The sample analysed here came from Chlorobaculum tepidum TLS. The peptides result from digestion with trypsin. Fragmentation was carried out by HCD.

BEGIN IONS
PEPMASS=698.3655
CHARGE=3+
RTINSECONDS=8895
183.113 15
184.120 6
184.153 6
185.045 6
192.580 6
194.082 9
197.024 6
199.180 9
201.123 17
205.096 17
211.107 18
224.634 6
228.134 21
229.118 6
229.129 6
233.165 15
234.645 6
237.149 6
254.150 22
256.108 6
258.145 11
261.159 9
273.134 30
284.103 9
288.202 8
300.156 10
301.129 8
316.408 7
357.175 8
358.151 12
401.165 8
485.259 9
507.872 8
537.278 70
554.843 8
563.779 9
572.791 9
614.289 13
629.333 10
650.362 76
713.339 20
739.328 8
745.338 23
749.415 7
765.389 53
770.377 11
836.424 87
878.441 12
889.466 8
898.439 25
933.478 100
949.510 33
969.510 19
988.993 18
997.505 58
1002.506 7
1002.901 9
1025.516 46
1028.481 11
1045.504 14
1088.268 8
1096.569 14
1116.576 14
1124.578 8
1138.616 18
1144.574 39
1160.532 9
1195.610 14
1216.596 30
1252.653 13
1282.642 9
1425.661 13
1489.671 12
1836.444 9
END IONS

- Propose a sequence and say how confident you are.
  VQGSTRPDGVFLADIGSFAR
Assignment confidence: firm, 99%

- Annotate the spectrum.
  201.123 internal-DI-CO | 211.107 b2-NH3 | 228.134 b2 | 229.118 internal-DI | 229.129 y2-NH3 | 233.165 internal-FL-CO | 258.145 internal-IGS | 261.159 internal-FL | 300.156 internal-LAD | 357.175 internal-ADIG | 537.278 y5 | 572.791 b11++ | 629.333 b6 | 650.362 y6 | 765.389 y7 | 836.424 y8 | 898.439 b9 | 933.478 y18++ | 949.510 y9 | 969.510 a10 | 988.993 y19-NH3++ | 997.505 b10 | 1096.569 y10 | 1116.576 a11 | 1144.574 b11

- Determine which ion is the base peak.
  For m/z 933.478, the assignment is y18++: the last 18 residues (GSTRPDGVFLADIGSFAR), charge 2+.

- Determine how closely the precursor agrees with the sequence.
  Taking 698.3640 as the calculated m/z, the error equals +2.2 ppm.

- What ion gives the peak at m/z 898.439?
  m/z 898.439 is identified as b9, representing the first 9 residues (VQGSTRPDG), charge 1+.